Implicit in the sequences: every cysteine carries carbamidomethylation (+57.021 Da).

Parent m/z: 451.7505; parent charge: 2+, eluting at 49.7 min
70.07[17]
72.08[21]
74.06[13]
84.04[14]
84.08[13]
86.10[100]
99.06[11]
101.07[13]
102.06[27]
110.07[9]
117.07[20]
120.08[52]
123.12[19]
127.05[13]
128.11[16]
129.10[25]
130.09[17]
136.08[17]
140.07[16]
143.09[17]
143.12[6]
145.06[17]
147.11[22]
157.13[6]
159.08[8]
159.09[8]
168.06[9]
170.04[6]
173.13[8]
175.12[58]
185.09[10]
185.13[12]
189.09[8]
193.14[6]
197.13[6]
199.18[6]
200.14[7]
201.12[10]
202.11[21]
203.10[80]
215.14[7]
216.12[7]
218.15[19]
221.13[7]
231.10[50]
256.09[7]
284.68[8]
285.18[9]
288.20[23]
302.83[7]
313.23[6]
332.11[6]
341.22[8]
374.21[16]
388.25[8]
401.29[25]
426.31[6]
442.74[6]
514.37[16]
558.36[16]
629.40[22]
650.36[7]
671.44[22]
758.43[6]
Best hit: GSEDLLLR, high, 99%
Modifications: none; Precursor mass error: -0.5 ppm; Bond coverage: 6 of 7; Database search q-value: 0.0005; Protein match: CMP-N-acetylneuraminate-beta-galactosamide-alpha-2,3-sialyltransferase 4 (St3gal4, Q91Y74); Residues: 92-99; Protein's organism: Mus musculus; Observed mass: 901.486 Da
Explained peaks: immonium E-18 (84.04), immonium L/I (86.10), immonium E (102.06), a2 (117.07), b2-18 (127.05), b2 (145.06), y1 (175.12), b3-18 (256.09), y2 (288.20), int(SED) (332.11), y3 (401.29), precursor-18(2+) (442.74), y4 (514.37), y5 (629.40), y6 (758.43)

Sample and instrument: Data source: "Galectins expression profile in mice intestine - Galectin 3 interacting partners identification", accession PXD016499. This one is from Mus musculus. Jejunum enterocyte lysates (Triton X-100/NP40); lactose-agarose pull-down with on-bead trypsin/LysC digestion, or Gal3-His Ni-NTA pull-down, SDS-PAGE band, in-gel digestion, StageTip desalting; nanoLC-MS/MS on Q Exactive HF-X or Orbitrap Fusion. The sample: strain: C57BL/6; material: jejunum enterocytes. Proteins were proteolysed with trypsin. The technique used to fragment the peptides was HCD.